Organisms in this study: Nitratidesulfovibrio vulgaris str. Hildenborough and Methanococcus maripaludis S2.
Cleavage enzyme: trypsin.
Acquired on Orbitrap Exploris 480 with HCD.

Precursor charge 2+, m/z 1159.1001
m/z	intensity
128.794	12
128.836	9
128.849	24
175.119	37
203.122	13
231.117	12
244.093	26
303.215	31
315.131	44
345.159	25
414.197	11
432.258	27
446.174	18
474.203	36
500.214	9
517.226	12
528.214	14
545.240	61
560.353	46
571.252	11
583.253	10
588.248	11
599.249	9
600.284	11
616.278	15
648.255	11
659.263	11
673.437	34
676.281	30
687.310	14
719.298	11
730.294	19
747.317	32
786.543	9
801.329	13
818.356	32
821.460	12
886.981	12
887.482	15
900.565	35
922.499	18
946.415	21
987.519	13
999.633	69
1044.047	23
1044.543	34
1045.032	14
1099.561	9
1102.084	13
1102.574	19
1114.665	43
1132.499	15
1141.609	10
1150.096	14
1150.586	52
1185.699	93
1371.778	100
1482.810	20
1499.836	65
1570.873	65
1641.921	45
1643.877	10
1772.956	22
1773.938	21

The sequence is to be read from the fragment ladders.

Precursor m/z 1159.1001, charge 2+, neutral mass 2316.186 Da.

The y ions, taken from the C-terminus, build up from water plus a proton (19.018):
y1 175.119: +156.101 = R
y2 303.215: +128.096 = K
y3 432.258: +129.043 = E
y4 560.353: +128.095 = K
y5 673.437: +113.084 = L/I
y7 900.565: +227.128 = maybe A + R, or L/I + N, or Q + V; order not shown
y8 999.633: +99.068 = V
y9 1114.665: +115.032 = D
y10 1185.699: +71.034 = A
y11 1371.778: +186.079 = W
y12 1499.836: +128.058 = Q
y13 1570.873: +71.037 = A
y14 1641.921: +71.048 = A
y15 1772.956: +131.035 = M
Gap from the last y ion to MH+: 544.24 = residues not identified by this step

b series | from N-terminus | start H+ (1.007):
b2 231.117: +230.110 = maybe E + T, or M + V; order not shown
b3 345.159: +114.042 = N
b4 474.203: +129.044 = E
b5 545.240: +71.037 = A
b6 676.281: +131.041 = M
b7 747.317: +71.036 = A
b8 818.356: +71.039 = A
b9 946.415: +128.059 = Q
b10 1132.499: +186.084 = W

These singly charged ions give only part of the sequence: {230.110}NEAMAAQWADV{227.128}LKEKR. Leu and Ile weigh the same, so both are written L.

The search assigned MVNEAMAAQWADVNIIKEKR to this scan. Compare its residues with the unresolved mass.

- MV: calculated 230.109, observed 230.110
- NI: calculated 227.127, observed 227.128
Total: 2316.172 Da calculated, 2316.186 Da from the precursor.

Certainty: secure, 99%
Peak identities:
175.119,y1
203.122,a2
231.117,b2
244.093,int NE
303.215,y2
315.131,int NEA
345.159,b3
414.197,int VNEA
432.258,y3
446.174,int NEAM
474.203,b4
528.214,b5-17
545.240,b5
560.353,y4
673.437,y5
676.281,b6
730.294,b7-17
747.317,b7
801.329,b8-17
818.356,b8
821.460,y14^2
886.981,y15^2
887.482,y15^2 M+1
900.565,y7
922.499,y16^2
946.415,b9
999.633,y8
1044.047,y18^2
1044.543,y18^2 M+1
1114.665,y9
1132.499,b10
1150.096,precursor-18^2
1150.586,precursor-17^2
1185.699,y10
1371.778,y11
1482.810,y12-17
1499.836,y12
1570.873,y13
1641.921,y14
1772.956,y15